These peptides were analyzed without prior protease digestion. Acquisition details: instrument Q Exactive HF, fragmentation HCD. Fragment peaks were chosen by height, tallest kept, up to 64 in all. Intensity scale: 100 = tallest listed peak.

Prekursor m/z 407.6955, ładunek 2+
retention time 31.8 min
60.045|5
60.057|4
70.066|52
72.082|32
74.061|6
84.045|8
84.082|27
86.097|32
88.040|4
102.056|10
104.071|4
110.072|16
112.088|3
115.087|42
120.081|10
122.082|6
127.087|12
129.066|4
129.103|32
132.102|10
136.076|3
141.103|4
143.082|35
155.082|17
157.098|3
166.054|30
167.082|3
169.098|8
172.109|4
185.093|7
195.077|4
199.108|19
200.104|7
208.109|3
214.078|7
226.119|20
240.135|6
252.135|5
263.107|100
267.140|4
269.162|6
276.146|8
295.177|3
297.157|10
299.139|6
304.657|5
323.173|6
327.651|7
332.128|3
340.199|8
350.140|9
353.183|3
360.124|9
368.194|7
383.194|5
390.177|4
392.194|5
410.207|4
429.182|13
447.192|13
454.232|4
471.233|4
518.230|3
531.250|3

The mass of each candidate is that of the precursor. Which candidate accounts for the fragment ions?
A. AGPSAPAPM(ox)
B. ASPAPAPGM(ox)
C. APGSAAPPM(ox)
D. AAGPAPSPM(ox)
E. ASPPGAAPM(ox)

Answer: D
Compare the matched b and y ions: 4 for A, 1 for B, 4 for C, 9 for D and 4 for E.

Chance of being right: 0.99
Peak annotations:
  263.107 y2
  70.066 P immonium
  115.087 a2
  143.082 b2
  166.054 y1
  226.119 internal AGP
  199.108 y2-CH4SO
  155.082 internal GP
  429.182 y4-H2O
  447.192 y4
  127.087 internal GP-CO
  297.157 b4
  102.056 y1-CH4SO
  350.140 y3
  169.098 internal PA
  340.199 a5
  200.104 b3
  368.194 b5
  185.093 internal PS
  323.173 internal GPAP
  269.162 a4
  383.194 y4-CH4SO
  60.045 S immonium
  172.109 a3
  141.103 internal PA-CO
  129.066 internal AG
  454.232 y5-CH4SO
  167.082 internal PS-H2O
  353.183 internal PAPS
  332.128 y3-H2O
  518.230 y5
  157.098 internal PS-CO